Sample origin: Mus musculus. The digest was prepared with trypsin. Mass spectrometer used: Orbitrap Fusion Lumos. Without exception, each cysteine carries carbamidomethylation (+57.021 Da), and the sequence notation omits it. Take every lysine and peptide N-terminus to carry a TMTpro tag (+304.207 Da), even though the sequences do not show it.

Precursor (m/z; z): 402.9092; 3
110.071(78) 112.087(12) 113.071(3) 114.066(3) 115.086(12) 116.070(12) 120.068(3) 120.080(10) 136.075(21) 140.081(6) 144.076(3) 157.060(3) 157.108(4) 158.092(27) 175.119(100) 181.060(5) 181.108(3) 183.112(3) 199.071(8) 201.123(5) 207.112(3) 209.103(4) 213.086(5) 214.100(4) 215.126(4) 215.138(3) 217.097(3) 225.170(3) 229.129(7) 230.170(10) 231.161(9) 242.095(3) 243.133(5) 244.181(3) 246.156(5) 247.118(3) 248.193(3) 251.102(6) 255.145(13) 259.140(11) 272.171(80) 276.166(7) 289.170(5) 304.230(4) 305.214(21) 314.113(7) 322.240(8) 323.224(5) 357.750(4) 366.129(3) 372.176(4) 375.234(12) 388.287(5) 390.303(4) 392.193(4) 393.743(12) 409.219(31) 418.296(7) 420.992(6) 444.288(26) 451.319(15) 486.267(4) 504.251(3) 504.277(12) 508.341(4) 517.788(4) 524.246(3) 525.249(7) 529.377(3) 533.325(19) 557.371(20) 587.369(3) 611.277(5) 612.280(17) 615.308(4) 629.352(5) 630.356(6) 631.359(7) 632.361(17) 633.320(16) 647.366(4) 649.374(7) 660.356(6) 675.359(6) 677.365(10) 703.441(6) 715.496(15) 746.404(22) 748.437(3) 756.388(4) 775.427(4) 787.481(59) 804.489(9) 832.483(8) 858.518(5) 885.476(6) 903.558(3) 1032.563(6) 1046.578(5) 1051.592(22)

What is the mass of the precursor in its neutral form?
Using (m/z − 1.00728) × 3, the mass is 1205.706 Da.

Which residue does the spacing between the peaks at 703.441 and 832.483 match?
The gap is 129.042, which matches glutamate (E), residue mass 129.043.

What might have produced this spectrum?
RLEEVTR [99%]

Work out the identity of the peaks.
Imm-R-17 (112.09) | y1-18 (157.11) | y1-17 (158.09) | y1 (175.12) | b1(2+) (231.16) | y2-17 (259.14) | y2 (276.17) | whole tag (305.21) | LEE internal (372.18) | y3 (375.23) | y4-18 (486.27) | y4 (504.28) | b2-17 (557.37) | y5-18 (615.31) | y5 (633.32) | b3 (703.44) | y6 (746.40) | a4 (804.49) | b4 (832.48)